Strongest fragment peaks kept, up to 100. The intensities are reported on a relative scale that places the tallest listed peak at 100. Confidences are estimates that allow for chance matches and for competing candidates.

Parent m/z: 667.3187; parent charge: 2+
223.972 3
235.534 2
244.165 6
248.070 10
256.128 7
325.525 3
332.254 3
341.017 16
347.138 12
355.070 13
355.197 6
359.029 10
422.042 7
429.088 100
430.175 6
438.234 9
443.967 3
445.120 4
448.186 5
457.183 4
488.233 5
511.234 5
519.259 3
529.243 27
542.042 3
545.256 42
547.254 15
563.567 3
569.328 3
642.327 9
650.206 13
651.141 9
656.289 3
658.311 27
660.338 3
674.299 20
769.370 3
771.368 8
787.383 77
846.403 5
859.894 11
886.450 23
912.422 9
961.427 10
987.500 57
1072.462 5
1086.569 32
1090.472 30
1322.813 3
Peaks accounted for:
ion	m/z
y2	244.165
b2	248.070
b3	347.138
y3-H2O	355.197
b4-H2O	430.175
b4	448.186
y4	488.233
a5	519.259
b5-H2O	529.243
y5	545.256
b5	547.254
b6-H2O	642.327
y6-H2O	656.289
precursor-H2O²⁺	658.311
b6	660.338
y6	674.299
y7-H2O	769.370
b7-H2O	771.368
y7	787.383
b8	846.403
y8	886.450
b9	961.427
y9	987.500
b10-H2O	1072.462
y10	1086.569
b10	1090.472
Peptide call: SC[Carbamidomethyl]VTVLEGDEPK
Probability correct: 99%
Error: -0.2 ppm; Matched intensity: 65%; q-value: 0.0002; Observed mass: 1332.623 Da

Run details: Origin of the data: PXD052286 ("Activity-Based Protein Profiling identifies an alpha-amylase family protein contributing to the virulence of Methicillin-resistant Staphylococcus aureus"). The material is from Staphylococcus aureus. Conditions of this sample: strain: USA300 JE2; material: cells; medium: tryptic soy agar with 100 mM MgCl2; time: 24 h growth; extract: streptavidin enrichment of probe-labelled proteins. Proteolysis: trypsin. Tandem mass spectra were obtained on LTQ Orbitrap by means of CID fragmentation.